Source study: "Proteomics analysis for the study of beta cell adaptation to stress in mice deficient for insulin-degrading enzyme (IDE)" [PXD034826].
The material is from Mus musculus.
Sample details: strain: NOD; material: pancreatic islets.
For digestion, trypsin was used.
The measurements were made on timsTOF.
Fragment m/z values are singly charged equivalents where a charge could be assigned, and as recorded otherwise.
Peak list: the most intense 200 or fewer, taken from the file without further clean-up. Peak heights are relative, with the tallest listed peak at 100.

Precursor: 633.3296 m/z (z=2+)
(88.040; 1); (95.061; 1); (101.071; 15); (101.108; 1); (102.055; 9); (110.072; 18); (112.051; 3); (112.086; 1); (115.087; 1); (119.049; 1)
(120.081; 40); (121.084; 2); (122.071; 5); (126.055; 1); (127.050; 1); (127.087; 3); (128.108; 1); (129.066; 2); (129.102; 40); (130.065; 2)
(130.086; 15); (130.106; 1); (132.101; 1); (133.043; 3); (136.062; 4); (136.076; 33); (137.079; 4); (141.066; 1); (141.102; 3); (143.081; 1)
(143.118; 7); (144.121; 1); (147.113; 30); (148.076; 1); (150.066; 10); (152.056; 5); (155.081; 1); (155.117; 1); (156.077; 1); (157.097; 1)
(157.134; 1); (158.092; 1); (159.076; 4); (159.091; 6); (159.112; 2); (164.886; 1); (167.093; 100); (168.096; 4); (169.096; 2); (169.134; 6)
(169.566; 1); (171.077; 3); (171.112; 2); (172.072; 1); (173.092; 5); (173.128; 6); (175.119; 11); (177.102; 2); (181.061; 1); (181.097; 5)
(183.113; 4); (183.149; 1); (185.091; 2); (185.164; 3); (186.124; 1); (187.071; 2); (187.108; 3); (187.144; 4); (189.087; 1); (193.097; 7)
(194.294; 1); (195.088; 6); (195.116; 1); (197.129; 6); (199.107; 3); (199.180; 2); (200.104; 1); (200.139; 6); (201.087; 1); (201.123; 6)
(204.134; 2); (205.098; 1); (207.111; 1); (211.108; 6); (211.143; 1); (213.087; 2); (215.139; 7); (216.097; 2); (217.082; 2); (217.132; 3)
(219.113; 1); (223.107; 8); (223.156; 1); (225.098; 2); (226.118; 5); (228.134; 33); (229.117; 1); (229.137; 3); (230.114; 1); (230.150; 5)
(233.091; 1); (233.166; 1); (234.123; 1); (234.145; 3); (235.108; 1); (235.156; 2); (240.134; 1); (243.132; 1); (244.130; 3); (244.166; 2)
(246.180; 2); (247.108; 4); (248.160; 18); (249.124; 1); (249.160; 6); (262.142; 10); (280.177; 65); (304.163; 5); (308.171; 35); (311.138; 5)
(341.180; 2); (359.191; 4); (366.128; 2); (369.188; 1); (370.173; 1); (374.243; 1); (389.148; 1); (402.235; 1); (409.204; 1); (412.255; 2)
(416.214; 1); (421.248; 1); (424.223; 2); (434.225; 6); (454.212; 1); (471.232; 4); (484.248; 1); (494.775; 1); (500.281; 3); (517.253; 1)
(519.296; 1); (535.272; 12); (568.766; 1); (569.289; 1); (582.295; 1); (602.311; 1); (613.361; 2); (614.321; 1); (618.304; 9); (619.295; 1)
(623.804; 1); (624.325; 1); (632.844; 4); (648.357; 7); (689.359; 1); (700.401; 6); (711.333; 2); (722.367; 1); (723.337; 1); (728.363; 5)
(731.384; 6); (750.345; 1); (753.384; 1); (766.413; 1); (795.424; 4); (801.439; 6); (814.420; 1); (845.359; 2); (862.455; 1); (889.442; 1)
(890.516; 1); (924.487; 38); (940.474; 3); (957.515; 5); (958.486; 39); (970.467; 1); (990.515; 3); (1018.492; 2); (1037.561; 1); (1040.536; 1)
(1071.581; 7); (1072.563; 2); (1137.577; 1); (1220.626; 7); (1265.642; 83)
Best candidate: [Carbamidomethyl]-HIYFITGETK - 50%; else H[Carbamidomethyl]IYFITGETK - 40%
Protein: Heat shock protein HSP 90-alpha (Hsp90aa1, P07901)
Position in protein: 491-500
Taxon: Mus musculus
Identified fragments, assuming the first:
| m/z | ion |
|---|---|
| 101.108 | imm K |
| 102.055 | imm E |
| 110.072 | imm H |
| 120.081 | imm F |
| 121.084 | imm F iso1 |
| 129.102 | y(1)-H2O |
| 130.086 | y(1)-NH3 |
| 130.106 | y(1)-H2O iso1 |
| 136.076 | imm Y |
| 137.079 | imm Y iso1 |
| 141.066 | int(TG-H2O) |
| 147.113 | y(1) |
| 159.076 | int(TG) |
| 167.093 | a(1) |
| 168.096 | a(1) iso1 |
| 187.071 | int(GE) |
| 187.144 | int(IT-CO) |
| 195.088 | b(1) |
| 197.129 | int(IT-H2O) |
| 215.139 | int(IT) |
| 230.150 | y(2)-H2O |
| 248.160 | y(2) |
| 280.177 | a(2) |
| 308.171 | b(2) |
| 311.138 | int(YF) |
| 359.191 | y(3)-H2O |
| 416.214 | y(4)-H2O |
| 424.223 | int(IYF) |
| 434.225 | y(4) |
| 471.232 | b(3) |
| 535.272 | y(5) |
| 618.304 | b(4) |
| 624.325 | precursor-H2O^2 |
| 648.357 | y(6) |
| 731.384 | b(5) |
| 795.424 | y(7) |
| 814.420 | b(6)-H2O |
| 940.474 | y(8)-H2O |
| 958.486 | y(8) |
| 1018.492 | b(8) |
| 1071.581 | y(9) |